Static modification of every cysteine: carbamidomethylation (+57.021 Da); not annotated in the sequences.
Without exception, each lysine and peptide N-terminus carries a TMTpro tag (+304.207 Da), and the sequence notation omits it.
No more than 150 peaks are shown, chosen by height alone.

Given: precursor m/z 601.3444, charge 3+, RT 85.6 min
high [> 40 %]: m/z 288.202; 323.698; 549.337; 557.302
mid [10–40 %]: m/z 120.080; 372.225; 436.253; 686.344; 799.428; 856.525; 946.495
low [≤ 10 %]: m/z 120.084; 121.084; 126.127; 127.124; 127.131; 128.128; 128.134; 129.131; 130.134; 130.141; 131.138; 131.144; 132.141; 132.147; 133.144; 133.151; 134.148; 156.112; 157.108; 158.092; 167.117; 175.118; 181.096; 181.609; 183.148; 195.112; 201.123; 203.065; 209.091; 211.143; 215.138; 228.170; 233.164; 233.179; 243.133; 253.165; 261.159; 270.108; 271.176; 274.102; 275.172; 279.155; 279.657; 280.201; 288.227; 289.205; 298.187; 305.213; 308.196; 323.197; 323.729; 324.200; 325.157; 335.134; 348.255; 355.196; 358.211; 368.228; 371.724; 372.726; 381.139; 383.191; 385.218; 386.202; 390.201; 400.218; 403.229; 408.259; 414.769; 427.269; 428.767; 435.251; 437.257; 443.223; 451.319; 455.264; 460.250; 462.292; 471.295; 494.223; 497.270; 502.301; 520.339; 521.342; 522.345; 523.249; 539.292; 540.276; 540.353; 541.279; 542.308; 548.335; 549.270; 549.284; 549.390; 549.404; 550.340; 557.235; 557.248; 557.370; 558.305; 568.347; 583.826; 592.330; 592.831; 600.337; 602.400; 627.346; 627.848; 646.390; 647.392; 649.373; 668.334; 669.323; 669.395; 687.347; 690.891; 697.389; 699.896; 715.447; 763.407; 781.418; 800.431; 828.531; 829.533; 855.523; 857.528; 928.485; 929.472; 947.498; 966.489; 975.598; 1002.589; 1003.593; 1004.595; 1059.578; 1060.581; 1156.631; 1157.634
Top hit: MLPPLFLEPGDLR, confident, 99%
Monoisotopic mass: 1801.0133 Da
Intensity explained: 81%
Taxon: Homo sapiens
Precursor neutral mass: 1801.011 Da
Specificity: one end was not made by the enzyme
Stretches of unproven order: none
Annotated peaks: y1 at 175.118, y2 at 288.202, y3 at 403.229, y4 at 460.250, y5 at 557.302, y5(2+) at 279.155, y6 at 686.344, y7 at 799.428, y7(2+) at 400.218, y8 at 946.495, y9 at 1059.578, y10 at 1156.631, y11(2+) at 627.346, b1 at 436.253, b2 at 549.337, b3 at 646.390, b5 at 856.525, b6 at 1003.593, y1-H2O at 157.108, y1-NH3 at 158.092, y2-NH3 at 271.176, y3-H2O at 385.218, y3-NH3 at 386.202, y4-NH3 at 443.223, y5-H2O at 539.292, y5-NH3 at 540.276, y6-H2O at 668.334, y6-NH3 at 669.323, y7-H2O at 781.418, y8-H2O at 928.485, y8-NH3 at 929.472, a1 at 408.259, a2 at 521.342, a5 at 828.531, a6 at 975.598, int. PP-CO at 167.117, int. LP-CO at 183.148, int. PP at 195.112, int. LP at 211.143, int. LE-CO at 215.138, int. LF-CO at 233.164, int. LE at 243.133, int. LF at 261.159, int. PGD at 270.108, int. LPP at 308.196, int. PLF at 358.211, int. PGDL at 383.191, int. FLE at 390.201, int. PPLF at 455.264, int. PLFL at 471.295, int. PPLFL at 568.347, int. PLFLE at 600.337, int. PPLFLE at 697.389, F immonium at 120.080, tag ion at 305.213, reporter ion at 126.127, reporter ion at 127.124, reporter ion at 127.131, reporter ion at 128.128, reporter ion at 128.134, reporter ion at 129.131, reporter ion at 130.134, reporter ion at 130.141, reporter ion at 131.138, reporter ion at 131.144, reporter ion at 132.141, reporter ion at 132.147, reporter ion at 133.144, reporter ion at 133.151, reporter ion at 134.148, F immonium 13C at 121.084, y5(2+) 13C at 279.657, y2 13C at 289.205, b1 13C at 437.257, a2 13C at 522.345, y5-NH3 13C at 541.279, b2 13C at 550.340, y5 13C at 558.305, y11(2+) 13C at 627.848, b3 13C at 647.392, y6 13C at 687.347, y7 13C at 800.431, a5 13C at 829.533, b5 13C at 857.528, y8 13C at 947.498, b6 13C at 1004.595, y9 13C at 1060.581, y10 13C at 1157.634

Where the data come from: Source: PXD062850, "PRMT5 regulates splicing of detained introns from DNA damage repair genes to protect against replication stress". Species sampled: Homo sapiens. Sample conditions: material: Merkel cell carcinoma cells. For digestion, trypsin was used. MS2 spectra: HCD, acquired on Orbitrap Eclipse.